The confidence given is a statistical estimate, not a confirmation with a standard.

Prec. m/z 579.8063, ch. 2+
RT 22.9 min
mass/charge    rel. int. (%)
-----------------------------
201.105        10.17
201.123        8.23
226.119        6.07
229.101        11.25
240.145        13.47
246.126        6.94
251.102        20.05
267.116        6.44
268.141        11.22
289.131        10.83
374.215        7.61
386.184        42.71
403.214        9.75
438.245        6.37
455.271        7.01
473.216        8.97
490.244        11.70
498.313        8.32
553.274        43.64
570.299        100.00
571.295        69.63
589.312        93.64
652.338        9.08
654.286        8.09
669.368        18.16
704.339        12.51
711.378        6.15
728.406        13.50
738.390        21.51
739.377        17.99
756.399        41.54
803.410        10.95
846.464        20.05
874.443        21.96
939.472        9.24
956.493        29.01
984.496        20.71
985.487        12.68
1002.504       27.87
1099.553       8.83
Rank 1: RQAVDVSPMR 99%
Theoretical neutral mass: 1157.5975 Da | Precursor error: +0.4 ppm | Species: Leishmania mexicana | Precursor neutral mass: 1157.598 Da | Order taken from the database: P8-M9
Peak annotations:
403.214  y3
490.244  y4
589.312  y5
704.339  y6
803.410  y7
874.443  y8
1002.504  y9
455.271  b4
570.299  b5
669.368  b6
756.399  b7
984.496  b9
289.131  y2-17
386.184  y3-17
473.216  y4-17
268.141  b2-17
438.245  b4-17
553.274  b5-17
652.338  b6-17
738.390  b7-18
739.377  b7-17
728.406  a7
956.493  a9
571.295  parent-17^2+
201.105  internal PM-28
229.101  internal PM

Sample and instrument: Sampled organism(s): Leishmania mexicana MHOM/GT/2001/U1103. Sample details: strain: MHOM/GT/2001/U1103 Cas9 T7; material: flagellar skeletons (axonemes) of promastigotes; genotype: parental (Cas9 T7); extract: detergent- and salt-insoluble flagellar skeleton fraction. Protease used: trypsin. The peptide ions were fragmented by HCD; the mass spectrometer was Q Exactive.